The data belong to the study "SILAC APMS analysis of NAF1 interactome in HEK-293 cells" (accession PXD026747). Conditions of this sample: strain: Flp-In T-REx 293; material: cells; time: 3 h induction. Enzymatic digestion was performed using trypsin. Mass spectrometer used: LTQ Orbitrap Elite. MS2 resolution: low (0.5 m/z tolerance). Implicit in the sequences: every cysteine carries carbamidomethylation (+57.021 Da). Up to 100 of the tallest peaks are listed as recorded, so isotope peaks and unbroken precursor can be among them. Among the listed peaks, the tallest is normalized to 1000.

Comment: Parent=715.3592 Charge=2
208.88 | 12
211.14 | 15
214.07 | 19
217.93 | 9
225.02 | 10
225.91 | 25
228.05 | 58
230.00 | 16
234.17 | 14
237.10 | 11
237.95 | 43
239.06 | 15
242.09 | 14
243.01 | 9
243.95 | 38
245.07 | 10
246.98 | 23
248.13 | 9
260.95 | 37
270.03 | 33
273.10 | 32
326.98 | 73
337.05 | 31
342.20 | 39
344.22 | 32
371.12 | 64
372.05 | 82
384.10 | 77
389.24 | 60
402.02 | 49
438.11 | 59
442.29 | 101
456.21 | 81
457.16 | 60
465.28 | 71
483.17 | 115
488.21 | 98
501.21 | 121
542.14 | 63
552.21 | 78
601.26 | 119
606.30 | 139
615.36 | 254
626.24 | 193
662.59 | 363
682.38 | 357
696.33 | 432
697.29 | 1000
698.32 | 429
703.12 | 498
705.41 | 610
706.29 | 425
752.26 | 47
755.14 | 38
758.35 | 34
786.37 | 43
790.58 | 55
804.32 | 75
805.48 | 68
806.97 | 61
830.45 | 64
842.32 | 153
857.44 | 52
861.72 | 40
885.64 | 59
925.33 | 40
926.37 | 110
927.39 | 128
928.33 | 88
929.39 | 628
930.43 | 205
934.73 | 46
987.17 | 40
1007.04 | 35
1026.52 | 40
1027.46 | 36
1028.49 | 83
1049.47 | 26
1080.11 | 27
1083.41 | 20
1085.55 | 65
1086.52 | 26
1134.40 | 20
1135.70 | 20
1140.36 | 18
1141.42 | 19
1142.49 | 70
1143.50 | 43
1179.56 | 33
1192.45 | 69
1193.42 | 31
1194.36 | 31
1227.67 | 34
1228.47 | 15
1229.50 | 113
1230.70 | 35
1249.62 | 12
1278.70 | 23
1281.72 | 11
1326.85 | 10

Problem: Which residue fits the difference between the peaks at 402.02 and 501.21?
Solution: Delta = 99.19; match: valine (V) (residue mass 99.07).

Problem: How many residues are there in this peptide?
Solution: 15 amino acid residues.

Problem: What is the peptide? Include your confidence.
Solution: VTSGGVSESPSGFSK(+4) 0.99

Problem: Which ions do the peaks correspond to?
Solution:
mz,ion
929.39,y9
696.33,y7-NH3
615.36,y13^2
930.43,y9 iso1
626.24,y6
842.32,y8
606.30,y13-H2O^2
501.21,b6
483.17,b6-H2O
1229.50,y13
442.29,y4
1028.49,y10
456.21,y9-H2O^2
384.10,b5-H2O
804.32,b9
465.28,y9^2
1142.49,y12
1192.45,b13
1085.55,y11
402.02,b5
1143.50,y12 iso1
786.37,b9-H2O
270.03,b3-H2O
1193.42,b13 iso1
1086.52,y11 iso1

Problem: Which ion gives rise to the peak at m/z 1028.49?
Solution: m/z 1028.49 represents y10, namely the last 10 residues (VSESPSGFSK), charge 1+.

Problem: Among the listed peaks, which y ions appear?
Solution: y4, y6, y8, y9, y10, y11, y12 and y13.

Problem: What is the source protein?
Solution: Serine/threonine-protein kinase Chk1 (CHEK1, O14757), residues 278 to 292.